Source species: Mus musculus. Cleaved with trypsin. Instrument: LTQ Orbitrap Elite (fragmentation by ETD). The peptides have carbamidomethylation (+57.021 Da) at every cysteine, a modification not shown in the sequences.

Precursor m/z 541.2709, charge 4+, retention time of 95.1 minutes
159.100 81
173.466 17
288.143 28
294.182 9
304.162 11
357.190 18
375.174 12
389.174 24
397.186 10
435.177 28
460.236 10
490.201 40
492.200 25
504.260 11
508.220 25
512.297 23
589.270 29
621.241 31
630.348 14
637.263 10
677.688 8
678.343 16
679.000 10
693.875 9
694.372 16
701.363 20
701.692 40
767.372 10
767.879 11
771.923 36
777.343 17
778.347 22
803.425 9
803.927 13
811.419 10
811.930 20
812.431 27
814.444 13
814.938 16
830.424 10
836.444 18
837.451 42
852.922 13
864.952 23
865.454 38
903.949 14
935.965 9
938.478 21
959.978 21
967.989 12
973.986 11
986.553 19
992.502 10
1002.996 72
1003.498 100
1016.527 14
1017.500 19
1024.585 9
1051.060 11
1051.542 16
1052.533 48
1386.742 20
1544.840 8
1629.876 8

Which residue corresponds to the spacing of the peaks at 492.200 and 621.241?
The step is 129.041; glutamate (E) has residue mass 129.043 and matches it.

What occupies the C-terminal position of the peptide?
Arginine, R.

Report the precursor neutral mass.
2161.054 Da, which is the difference m/z − 1.00728 multiplied by 4.

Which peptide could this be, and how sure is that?
DLDVAVLVGSM[Oxidation]PRREGM[Oxidation]ER
Assignment confidence: firm
Alternatives: n/a

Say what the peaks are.
304.162 -> y(2) | 508.220 -> y(4) | 637.263 -> y(5) | 159.100 -> z(1) | 288.143 -> z(2) | 435.177 -> z(3) | 492.200 -> z(4) | 621.241 -> z(5) | 777.343 -> z(6) | 389.174 -> z(6)^2 | 589.270 -> z(9)^2 | 767.372 -> z(13)^2 | 677.688 -> z(18)^3 | 460.236 -> c(4) | 630.348 -> c(6) | 986.553 -> c(10) | 1386.742 -> c(13) | 693.875 -> c(13)^2 | 771.923 -> c(14)^2 | 836.444 -> c(15)^2 | 864.952 -> c(16)^2 | 938.478 -> c(17)^2 | 1002.996 -> c(18)^2 | 778.347 -> z(6)+1 | 767.879 -> z(13)^2+i | 865.454 -> c(16)^2+i | 1003.498 -> c(18)^2+i